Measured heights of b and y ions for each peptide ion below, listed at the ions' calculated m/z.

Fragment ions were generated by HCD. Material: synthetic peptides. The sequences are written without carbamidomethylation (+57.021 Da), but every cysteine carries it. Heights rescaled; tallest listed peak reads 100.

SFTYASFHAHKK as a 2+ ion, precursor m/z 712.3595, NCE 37
147.113 18 y1
235.108 100 b2
275.208 21 y2
336.155 48 b3
412.267 38 y3
427.735 3 y7++
463.254 9 y8++
483.304 35 y4
544.785 4 y9++
595.309 7 y10++
620.363 23 y5
668.844 3 y11++
767.431 11 y6
854.463 38 y7
925.500 52 y8
941.415 3 b8
1012.452 3 b9
1088.564 30 y9
1189.611 22 y10

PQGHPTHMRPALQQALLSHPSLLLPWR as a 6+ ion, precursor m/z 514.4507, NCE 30
175.119 17 y1
226.119 4 b2
229.629 28 y3++
361.198 18 y2
420.199 8 b4
441.896 3 b12+++
458.251 100 y3
484.582 13 b13+++
527.269 14 b14+++
550.948 8 b15+++
571.335 7 y4
603.343 1 y10++
605.799 2 b11++
659.885 5 y11++
662.341 9 b12++
684.419 1 y5
701.034 6 b19+++
716.427 4 y12++
726.370 17 b13++
733.385 1 b20+++
762.396 13 b21+++
790.399 10 b14++
800.090 6 b22+++
825.918 8 b15++
882.460 4 b16++
939.002 2 b17++
981.588 9 y8
982.518 7 b18++
1051.047 2 b19++

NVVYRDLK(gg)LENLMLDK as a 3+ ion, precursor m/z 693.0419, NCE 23
147.113 3 y1
214.119 22 b2
262.140 2 y2
313.187 8 b3
375.224 2 y3
488.263 1 y8++
506.264 2 y4
551.804 5 b8++
608.346 1 b9++
609.332 3 y9++
619.348 1 y5
665.874 2 y10++
672.867 1 b10++
733.391 5 y6
747.378 3 b6
801.438 4 y12++
851.951 2 b13++
860.462 4 b7
862.434 9 y7
882.969 32 y13++
908.493 2 b14++
932.503 100 y14++
966.006 2 b15++
975.518 10 y8
982.038 2 y15++

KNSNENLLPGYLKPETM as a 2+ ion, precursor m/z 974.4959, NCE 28
251.106 9 y2
477.201 82 y4
605.296 23 y5
718.380 5 y6
784.925 5 b14++
800.390 14 b7
849.446 14 b15++
899.970 9 b16++
913.474 95 b8
1035.518 100 y9
1148.602 14 y10
1230.611 9 b11
1343.695 23 b12
1471.790 32 b13

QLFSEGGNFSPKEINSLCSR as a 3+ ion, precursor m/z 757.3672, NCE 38
175.119 16 y1
242.150 21 b2
262.151 10 y2
389.218 11 b3
422.182 17 y3
535.266 11 y4
553.785 8 y9++
602.311 21 y10++
622.298 29 y5
645.827 9 y11++
719.336 8 b7
736.341 55 y6
776.383 3 y13++
824.902 6 b15++
833.404 17 y15++
849.425 55 y7
897.926 8 y16++
941.442 13 y17++
978.467 64 y8
1014.976 7 y18++
1106.562 19 y9
1203.615 100 y10
1290.647 36 y11
1437.715 6 y12

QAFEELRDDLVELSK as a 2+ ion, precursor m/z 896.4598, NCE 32
147.113 33 y1
200.103 24 b2
234.145 100 y2
347.171 6 b3
347.229 53 y3
476.214 4 b4
476.271 44 y4
552.751 18 b9++
575.340 9 y5
594.335 5 y10++
609.293 24 b10++
658.828 17 b11++
688.424 14 y6
723.349 32 b12++
796.912 9 y13++
803.451 8 y7
823.407 5 b14++
832.430 6 y14++
874.442 6 b7
918.478 8 y8
989.469 8 b8
1074.579 5 y9
1104.496 35 b9
1187.663 9 y10
1217.580 30 b10
1316.648 40 b11
1445.691 75 b12
1558.775 29 b13
1592.817 9 y13
1645.807 13 b14
1663.854 8 y14

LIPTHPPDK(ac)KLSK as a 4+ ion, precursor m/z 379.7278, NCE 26
147.113 8 y1
227.175 18 b2
234.145 10 y2
318.859 5 y8+++
323.218 37 y5++
347.229 6 y3
364.545 7 y9+++
398.228 2 y10+++
429.258 13 y7++
430.579 100 y11+++
475.324 4 y4
477.785 95 y8++
546.314 17 y9++
596.838 16 y10++
645.429 3 y5
760.456 4 y6
857.509 12 y7
954.562 25 y8

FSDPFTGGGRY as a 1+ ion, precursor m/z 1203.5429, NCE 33
509.247 1 y5
610.294 1 y6
854.416 100 y8
1022.469 2 b10

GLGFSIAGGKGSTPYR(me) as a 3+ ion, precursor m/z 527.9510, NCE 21
171.113 12 b2
228.134 3 b3
375.203 2 b4
449.251 2 y3
468.749 4 y9++
504.267 8 y10++
560.809 6 y11++
604.325 27 y12++
677.859 11 y13++
694.352 2 y6
697.359 3 b15++
706.370 100 y14++